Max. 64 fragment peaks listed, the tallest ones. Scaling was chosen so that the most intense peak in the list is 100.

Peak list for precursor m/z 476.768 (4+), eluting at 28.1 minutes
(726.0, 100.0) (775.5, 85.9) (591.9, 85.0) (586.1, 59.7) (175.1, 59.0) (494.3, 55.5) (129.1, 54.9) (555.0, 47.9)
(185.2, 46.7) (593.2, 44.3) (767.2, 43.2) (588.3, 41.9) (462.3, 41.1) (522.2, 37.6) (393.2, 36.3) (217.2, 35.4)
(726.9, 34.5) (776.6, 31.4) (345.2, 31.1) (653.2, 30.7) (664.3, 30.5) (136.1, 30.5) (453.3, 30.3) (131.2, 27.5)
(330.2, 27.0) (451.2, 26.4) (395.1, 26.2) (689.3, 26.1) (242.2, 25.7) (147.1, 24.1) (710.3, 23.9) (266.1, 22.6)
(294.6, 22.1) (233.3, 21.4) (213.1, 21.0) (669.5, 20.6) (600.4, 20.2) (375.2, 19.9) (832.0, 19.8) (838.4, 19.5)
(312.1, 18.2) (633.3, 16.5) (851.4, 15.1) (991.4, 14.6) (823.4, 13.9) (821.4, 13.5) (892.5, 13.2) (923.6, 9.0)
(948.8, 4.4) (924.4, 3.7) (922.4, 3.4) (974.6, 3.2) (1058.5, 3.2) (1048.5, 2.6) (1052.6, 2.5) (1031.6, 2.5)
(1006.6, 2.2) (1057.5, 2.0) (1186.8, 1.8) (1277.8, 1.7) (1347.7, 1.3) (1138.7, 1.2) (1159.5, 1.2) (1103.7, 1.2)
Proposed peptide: IQLVLEREPHTHYLR
Posterior probability: 99%
Molecular formula: C86H138N26O23
Intensity explained: 36%
Cleavages seen: 10 of 14
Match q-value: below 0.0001
Peak annotations:
(726.0, 100.0)(y11 2+) (775.5, 85.9)(y12 2+) (591.9, 85.0)(?) (586.1, 59.7)(?) (175.1, 59.0)(y1) (494.3, 55.5)(?) (129.1, 54.9)(?) (555.0, 47.9)(y13 3+)
(185.2, 46.7)(?) (593.2, 44.3)(?) (767.2, 43.2)(?) (588.3, 41.9)(y4) (462.3, 41.1)(y7 2+) (522.2, 37.6)(?) (393.2, 36.3)(?) (217.2, 35.4)(?)
(726.9, 34.5)(?) (776.6, 31.4)(?) (345.2, 31.1)(y5 2+) (653.2, 30.7)(?) (664.3, 30.5)(?) (136.1, 30.5)(imm. Y) (453.3, 30.3)(?) (131.2, 27.5)(?)
(330.2, 27.0)(?) (451.2, 26.4)(y3) (395.1, 26.2)(?) (689.3, 26.1)(y5) (242.2, 25.7)(b2) (147.1, 24.1)(?) (710.3, 23.9)(?) (266.1, 22.6)(?)
(294.6, 22.1)(y4 2+) (233.3, 21.4)(?) (213.1, 21.0)(?) (669.5, 20.6)(y10 2+) (600.4, 20.2)(?) (375.2, 19.9)(?) (832.0, 19.8)(y13 2+) (838.4, 19.5)(?)
(312.1, 18.2)(?) (633.3, 16.5)(?) (851.4, 15.1)(?) (991.4, 14.6)(?) (823.4, 13.9)(?) (821.4, 13.5)(?) (892.5, 13.2)(?) (923.6, 9.0)(y7)
(948.8, 4.4)(?) (924.4, 3.7)(y7 iso1) (922.4, 3.4)(?) (974.6, 3.2)(?) (1058.5, 3.2)(?) (1048.5, 2.6)(?) (1052.6, 2.5)(y8) (1031.6, 2.5)(?)
(1006.6, 2.2)(?) (1057.5, 2.0)(?) (1186.8, 1.8)(?) (1277.8, 1.7)(?) (1347.7, 1.3)(?) (1138.7, 1.2)(?) (1159.5, 1.2)(?) (1103.7, 1.2)(?)

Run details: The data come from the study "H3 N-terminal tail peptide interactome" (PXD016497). In terms of species, the sample is from Xenopus laevis. Conditions of this sample: material: egg extract; extract: biotinylated H3.3 N-terminal tail peptide pull-down, streptavidin beads. Proteins were digested with trypsin. The peptide ions were fragmented by HCD; the mass spectrometer was Orbitrap Fusion. The fragment scans are low resolution (about ±0.5 m/z).